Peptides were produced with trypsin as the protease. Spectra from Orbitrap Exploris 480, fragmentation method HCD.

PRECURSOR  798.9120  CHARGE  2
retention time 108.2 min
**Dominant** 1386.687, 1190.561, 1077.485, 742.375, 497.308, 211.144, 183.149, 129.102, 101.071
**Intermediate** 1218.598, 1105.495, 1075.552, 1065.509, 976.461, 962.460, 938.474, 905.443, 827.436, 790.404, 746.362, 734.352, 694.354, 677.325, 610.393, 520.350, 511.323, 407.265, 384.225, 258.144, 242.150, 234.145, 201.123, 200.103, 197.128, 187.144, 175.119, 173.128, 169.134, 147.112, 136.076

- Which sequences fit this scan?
  LPPVLDVEWNAESK (confidence 0.90)

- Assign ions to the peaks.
  129.102 (y1-18), 147.112 (y1), 169.134 (PV-28 internal), 183.149 (a2), 197.128 (PV internal), 211.144 (b2), 234.145 (y2), 407.265 (b4), 520.350 (b5), 734.352 (y6), 742.375 (y13^2), 790.404 (precursor-17^2), 962.460 (y8), 1077.485 (y9), 1190.561 (y10), 1386.687 (y12)